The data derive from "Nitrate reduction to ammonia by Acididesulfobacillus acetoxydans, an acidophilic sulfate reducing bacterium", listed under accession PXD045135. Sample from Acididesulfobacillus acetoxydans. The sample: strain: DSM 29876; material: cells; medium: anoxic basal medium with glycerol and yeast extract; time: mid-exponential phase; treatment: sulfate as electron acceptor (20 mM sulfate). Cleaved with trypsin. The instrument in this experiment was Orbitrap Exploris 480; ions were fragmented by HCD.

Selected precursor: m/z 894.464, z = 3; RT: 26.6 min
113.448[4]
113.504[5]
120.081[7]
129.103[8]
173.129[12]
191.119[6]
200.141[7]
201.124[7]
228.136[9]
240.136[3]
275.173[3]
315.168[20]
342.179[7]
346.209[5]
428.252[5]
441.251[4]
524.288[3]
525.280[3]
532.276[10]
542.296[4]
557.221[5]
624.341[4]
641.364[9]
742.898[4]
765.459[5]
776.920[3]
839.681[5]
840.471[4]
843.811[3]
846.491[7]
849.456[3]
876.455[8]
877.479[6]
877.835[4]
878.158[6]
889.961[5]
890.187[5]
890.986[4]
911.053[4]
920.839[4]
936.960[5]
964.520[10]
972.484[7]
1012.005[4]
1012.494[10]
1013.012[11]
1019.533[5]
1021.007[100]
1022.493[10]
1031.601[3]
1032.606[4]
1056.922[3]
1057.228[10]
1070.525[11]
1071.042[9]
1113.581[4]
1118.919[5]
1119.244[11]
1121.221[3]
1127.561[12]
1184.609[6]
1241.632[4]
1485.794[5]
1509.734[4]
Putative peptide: TVNINVPAGSEDGLNLRLNGDGEAGAK (90%)
Explained intensity: 55%
Cleavages seen: 11 of 26
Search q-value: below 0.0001
Peak labels: 129.103 y1-18; 173.129 a2; 200.141 y2-18; 201.124 b2; 228.136 int NI; 275.173 y3; 315.168 b3; 342.179 int NIN; 346.209 y4; 428.252 b4; 441.251 int VNIN; 524.288 b5-18; 532.276 y6; 542.296 b5; 557.221 int PAGSED; 624.341 b6-17; 641.364 b6; 742.898 y15^2; 849.456 b9-17; 936.960 y19^2; 972.484 y20^2; 1012.005 y21-18^2; 1012.494 y21-17^2; 1021.007 y21^2; 1127.561 y23^2